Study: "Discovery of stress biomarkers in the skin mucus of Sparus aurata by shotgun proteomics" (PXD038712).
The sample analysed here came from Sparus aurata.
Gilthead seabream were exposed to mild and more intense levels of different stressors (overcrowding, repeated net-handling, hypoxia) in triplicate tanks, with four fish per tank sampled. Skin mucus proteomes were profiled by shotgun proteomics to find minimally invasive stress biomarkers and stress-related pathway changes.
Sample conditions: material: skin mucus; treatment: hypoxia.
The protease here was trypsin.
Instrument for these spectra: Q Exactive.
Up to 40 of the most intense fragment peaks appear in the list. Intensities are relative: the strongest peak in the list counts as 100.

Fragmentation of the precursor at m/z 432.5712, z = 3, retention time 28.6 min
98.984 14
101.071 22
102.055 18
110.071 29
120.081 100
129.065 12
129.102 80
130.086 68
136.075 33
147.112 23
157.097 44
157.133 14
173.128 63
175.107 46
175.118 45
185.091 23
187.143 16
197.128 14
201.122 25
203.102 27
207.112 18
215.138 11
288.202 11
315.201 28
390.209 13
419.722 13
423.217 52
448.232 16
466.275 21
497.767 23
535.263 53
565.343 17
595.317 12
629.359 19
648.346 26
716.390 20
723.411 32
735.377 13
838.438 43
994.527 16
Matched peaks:
m/z 129.102: y1-H2O
m/z 130.086: y1-NH3
m/z 136.075: imm Y
m/z 147.112: y1
m/z 175.107: a2
m/z 185.091: b2-H2O
m/z 203.102: b2
m/z 419.722: y7(2+)
m/z 466.275: y3
m/z 497.767: y9(2+)
m/z 565.343: y4
m/z 648.346: precursor(2+)
m/z 723.411: y6
m/z 838.438: y7
m/z 994.527: y9
Likeliest peptide: TTVGVDGTVYRK
Match probability: 0.99
Theoretical neutral mass: 1294.6881 Da
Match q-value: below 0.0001
Species: Sparus aurata
Precursor neutral mass: 1294.692 Da
Order taken from the database: G4-V5, G7-T8, Y10-R11